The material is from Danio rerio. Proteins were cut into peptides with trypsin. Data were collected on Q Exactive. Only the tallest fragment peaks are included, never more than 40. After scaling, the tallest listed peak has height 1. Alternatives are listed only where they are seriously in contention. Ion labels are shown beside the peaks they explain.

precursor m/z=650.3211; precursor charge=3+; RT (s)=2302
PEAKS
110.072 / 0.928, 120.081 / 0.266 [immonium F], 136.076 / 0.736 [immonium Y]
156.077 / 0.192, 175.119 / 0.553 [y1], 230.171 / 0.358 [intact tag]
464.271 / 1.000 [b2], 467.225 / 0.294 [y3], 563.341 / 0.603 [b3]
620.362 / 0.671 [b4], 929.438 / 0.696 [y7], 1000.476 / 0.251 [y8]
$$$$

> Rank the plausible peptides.
(tmt)-SFVGSNQAGEYIYER
P(correct): 99%

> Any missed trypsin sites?
None.

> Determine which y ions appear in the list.
y1, y3, y7 and y8.

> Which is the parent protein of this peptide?
Methylmalonate-semialdehyde/malonate-semialdehyde dehydrogenase [acylating], mitochondrial (aldh6a1, Q6DHT4), residues 248 to 262.